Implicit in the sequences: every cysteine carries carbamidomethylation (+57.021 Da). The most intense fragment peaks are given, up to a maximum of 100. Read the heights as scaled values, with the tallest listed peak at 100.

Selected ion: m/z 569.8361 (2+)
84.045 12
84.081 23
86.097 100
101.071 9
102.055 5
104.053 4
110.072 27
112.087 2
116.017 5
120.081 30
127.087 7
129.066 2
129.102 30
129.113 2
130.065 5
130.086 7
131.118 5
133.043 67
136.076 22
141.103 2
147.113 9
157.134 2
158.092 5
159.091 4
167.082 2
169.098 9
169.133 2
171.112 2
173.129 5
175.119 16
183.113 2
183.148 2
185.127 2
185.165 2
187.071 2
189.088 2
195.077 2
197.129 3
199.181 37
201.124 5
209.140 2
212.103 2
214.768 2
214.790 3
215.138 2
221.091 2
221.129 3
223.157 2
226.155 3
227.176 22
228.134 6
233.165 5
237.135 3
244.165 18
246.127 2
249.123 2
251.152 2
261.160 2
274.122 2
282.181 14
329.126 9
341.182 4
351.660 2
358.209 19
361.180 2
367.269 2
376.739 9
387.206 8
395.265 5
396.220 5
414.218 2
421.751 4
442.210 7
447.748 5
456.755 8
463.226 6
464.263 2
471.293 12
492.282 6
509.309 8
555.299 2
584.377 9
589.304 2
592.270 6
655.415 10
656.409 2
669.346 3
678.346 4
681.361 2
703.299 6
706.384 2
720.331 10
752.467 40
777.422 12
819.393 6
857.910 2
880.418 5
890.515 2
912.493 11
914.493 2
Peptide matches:
1. LLCPAIINPK, high, 99%
Modified residues: only the fixed ones
Elemental formula: C52H91N13O13S
Calculated mass: 1137.6580 Da
Error: -0.3 ppm
Share of listed intensity explained: 58%
Backbone bonds with an ion: 8 of 9
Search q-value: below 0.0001
Species: Dreissena polymorpha
Neutral mass: 1137.658 Da
Fragment assignments: 84.081 [imm(K-NH3)], 86.097 [imm(L/I)], 129.102 [y1-H2O], 130.086 [y1-NH3], 133.043 [imm(C(cam))], 147.113 [y1], 199.181 [a2], 226.155 [y2-H2O], 227.176 [b2], 244.165 [y2], 282.181 [internal-PAI], 329.126 [internal-CPA], 341.182 [y3-NH3], 358.209 [y3], 376.739 [y7 2+], 387.206 [b3], 395.265 [internal-PAII], 442.210 [internal-LCPA], 456.755 [y8 2+], 471.293 [y4], 509.309 [internal-PAIIN], 555.299 [b5], 584.377 [y5], 655.415 [y6], 752.467 [y7], 912.493 [y8]
Likely co-fragmented peptide: VGAHVLEAIVQESNSR (3+), giving 175.119 [y1], 228.134 [b3], 463.226 [y4], 464.263 [b5], 592.270 [y5], 706.384 [b7], 720.331 [y6], 777.422 [b8], 819.393 [y7], 890.515 [b9]

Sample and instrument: Biological source: Dreissena polymorpha. Cleaved with trypsin. The spectra were recorded on Q Exactive.